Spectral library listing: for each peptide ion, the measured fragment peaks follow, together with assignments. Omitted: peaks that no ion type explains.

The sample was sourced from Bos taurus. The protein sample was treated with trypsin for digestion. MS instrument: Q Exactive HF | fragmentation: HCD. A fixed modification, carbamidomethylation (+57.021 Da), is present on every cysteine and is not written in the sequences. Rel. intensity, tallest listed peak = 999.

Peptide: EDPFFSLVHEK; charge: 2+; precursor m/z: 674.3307
110.071 = 823 = immonium H
120.081 = 486 = immonium F
129.102 = 518 = y1-H2O
130.086 = 203 = y1-NH3
147.113 = 619 = y1
227.068 = 155 = b2-H2O
245.079 = 226 = b2
258.148 = 205 = y2-H2O
276.156 = 145 = y2
324.116 = 275 = b3-H2O
413.215 = 644 = y3
512.282 = 194 = y4
552.297 = 417 = y9²⁺
712.399 = 845 = y6
859.468 = 999 = y7
1006.531 = 490 = y8
1103.584 = 305 = y9
Probability correct: 99%

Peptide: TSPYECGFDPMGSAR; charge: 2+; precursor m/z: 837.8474
175.119 = 345 = y1
286.140 = 82 = b3
618.301 = 999 = y6
733.327 = 137 = y7
743.806 = 195 = y13²⁺
880.405 = 85 = y8
937.418 = 295 = y9
1097.446 = 385 = y10
1226.492 = 371 = y11
1389.549 = 173 = y12
Probability correct: 99%

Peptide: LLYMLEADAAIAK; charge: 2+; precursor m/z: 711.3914
129.102 = 122 = y1-H2O
136.076 = 999 = immonium Y
147.112 = 139 = y1
199.180 = 674 = a2
200.138 = 139 = y2-H2O
201.125 = 115 = y2-NH3
227.176 = 485 = b2
390.239 = 202 = b3
659.373 = 177 = y7
788.413 = 313 = y8
901.500 = 387 = y9
1014.536 = 106 = y10-H2O
1032.537 = 276 = y10
1195.612 = 261 = y11
Probability correct: 99%